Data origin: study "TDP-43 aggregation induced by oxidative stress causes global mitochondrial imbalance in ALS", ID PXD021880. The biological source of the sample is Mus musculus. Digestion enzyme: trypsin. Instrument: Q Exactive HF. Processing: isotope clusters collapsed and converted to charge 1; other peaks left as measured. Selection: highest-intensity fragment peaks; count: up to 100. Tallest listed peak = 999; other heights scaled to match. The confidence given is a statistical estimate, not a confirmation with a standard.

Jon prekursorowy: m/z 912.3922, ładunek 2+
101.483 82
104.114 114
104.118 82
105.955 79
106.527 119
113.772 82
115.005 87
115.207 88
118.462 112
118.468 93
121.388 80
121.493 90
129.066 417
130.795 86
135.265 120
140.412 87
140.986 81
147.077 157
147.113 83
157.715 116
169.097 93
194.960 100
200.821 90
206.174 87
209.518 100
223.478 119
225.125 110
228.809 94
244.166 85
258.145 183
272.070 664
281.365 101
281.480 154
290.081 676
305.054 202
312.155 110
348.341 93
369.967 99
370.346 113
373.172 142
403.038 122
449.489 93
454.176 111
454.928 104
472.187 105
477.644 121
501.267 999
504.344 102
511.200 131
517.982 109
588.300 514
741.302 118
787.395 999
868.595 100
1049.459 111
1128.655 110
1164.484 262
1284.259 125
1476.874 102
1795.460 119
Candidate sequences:
- EC[Carbamidomethyl]LSGLDSNEMSPQEK - probable
PTMs: carbamidomethylation on C2; Elemental formula: C72H118N20O31S2; Theoretical neutral mass: 1822.7713 Da; Share of listed intensity explained: 37%; Backbone bonds with an ion: 6 of 15; Order not shown by the fragments: E1-C2, L3-L6, S8-M11, P13-E15
Identified fragments: 147.113 [y(1)+], 258.145 [y(2)-H2O+], 272.070 [b(2)-H2O+], 290.081 [b(2)+], 373.172 [internal SGLD], 472.187 [b(4)-H2O+], 501.267 [y(4)+], 588.300 [y(5)+], 1049.459 [y(9)+], 1164.484 [y(10)+]